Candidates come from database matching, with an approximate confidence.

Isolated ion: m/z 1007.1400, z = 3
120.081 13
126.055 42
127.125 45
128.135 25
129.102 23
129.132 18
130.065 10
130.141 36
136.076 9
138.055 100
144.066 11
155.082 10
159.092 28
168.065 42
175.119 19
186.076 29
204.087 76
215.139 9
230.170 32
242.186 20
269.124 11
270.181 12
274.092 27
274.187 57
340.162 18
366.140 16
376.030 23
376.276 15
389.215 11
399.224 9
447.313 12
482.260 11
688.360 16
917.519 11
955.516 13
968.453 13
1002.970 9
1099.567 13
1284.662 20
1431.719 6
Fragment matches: y1 +R 175.119, y2 +V 274.187, y3 +D 389.215, y6 +ALD 688.360, y9 +GPI 955.516, y11 +GS 1099.567, y13 +GQ 1284.662, y14 +F 1431.719, internal PGN 269.124, internal APGN 340.162, imm F 120.081, imm W 159.092
Rank 1: QLGC[+57.0215]GWAMSAPGNAWFGQGSGPIALDDVR as its M+1 isotope (90%)
Modifications: carbamidomethylation on C4 | Chemical formula: C132H196N38O40S2 | Monoisotopic mass: 3017.3912 Da | Protein: Scavenger receptor cysteine-rich domain-containing protein DMBT1 (DMBT1, Q9UGM3) | Location: 142-170 | Precursor neutral mass: 3018.398 Da (M+1 peak) | Residues whose order the peaks leave open: Q1-W15, G17-Q18, G19-S20, G21-I23, A24-D26

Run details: Sample: Homo sapiens. Conditions of this sample: material: induced sputum supernatant. The peptides come from proteins digested with trypsin. Peptide fragmentation: HCD.